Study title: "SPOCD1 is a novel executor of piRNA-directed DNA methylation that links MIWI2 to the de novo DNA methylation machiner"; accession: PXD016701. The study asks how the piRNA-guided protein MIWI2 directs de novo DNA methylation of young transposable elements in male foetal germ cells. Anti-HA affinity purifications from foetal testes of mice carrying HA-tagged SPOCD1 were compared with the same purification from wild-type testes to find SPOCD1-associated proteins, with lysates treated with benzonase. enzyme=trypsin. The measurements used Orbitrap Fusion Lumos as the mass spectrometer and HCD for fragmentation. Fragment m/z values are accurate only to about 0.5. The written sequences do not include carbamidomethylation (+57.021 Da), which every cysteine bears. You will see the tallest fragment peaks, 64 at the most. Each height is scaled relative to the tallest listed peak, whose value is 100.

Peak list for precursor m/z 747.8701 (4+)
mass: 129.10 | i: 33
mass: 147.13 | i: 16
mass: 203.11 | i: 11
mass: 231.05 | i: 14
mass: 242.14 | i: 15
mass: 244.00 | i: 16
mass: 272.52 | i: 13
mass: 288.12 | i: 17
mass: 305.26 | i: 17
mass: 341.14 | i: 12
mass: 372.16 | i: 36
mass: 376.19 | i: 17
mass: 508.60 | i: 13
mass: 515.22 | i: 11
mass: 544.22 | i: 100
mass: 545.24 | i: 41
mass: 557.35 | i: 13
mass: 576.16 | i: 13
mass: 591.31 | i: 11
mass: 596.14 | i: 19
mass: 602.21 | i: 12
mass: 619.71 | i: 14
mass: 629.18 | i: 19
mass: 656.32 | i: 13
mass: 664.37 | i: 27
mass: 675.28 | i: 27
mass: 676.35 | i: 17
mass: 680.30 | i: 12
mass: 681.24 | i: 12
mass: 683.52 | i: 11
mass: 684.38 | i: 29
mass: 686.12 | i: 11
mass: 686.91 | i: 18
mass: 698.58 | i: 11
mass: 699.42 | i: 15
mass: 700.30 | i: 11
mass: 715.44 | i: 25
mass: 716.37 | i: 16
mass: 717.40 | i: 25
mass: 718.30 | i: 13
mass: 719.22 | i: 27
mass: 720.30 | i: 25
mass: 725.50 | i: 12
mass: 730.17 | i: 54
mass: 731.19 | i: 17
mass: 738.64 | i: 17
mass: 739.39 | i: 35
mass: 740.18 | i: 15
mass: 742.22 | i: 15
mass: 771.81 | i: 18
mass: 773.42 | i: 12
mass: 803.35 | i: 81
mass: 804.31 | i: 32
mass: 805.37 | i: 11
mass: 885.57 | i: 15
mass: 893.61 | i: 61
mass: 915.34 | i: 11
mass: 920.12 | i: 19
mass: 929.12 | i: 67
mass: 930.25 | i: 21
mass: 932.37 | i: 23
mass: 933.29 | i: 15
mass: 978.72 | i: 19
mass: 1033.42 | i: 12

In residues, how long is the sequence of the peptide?
Number of residues: 30.

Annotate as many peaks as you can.
  147.13 y1
  305.26 y3
  376.19 y4
  544.22 y6
  675.28 y7
  803.35 y9
  932.37 y10
  1033.42 y11
  602.21 y13(2+)
  242.14 b2
  515.22 b5
  717.40 b7
  664.37 b13(2+)
  771.81 b15(2+)
  893.61 b17(2+)
  929.12 b18(2+)
  978.72 b19(2+)
  129.10 y1-18
  288.12 y3-17
  545.24 y6 iso1
  718.30 b7 iso1
  804.31 y9 iso1
  933.29 y10 iso1

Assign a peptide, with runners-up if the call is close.
LKSEGTTPEKNAASQQDAVTEGAMPAATGK [0.99]

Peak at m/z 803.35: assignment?
Identity of m/z 803.35: y9 - the last 9 residues (GAMPAATGK), charge 1+.

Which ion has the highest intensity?
m/z 544.22 is y6: the last 6 residues (PAATGK), charge 1+.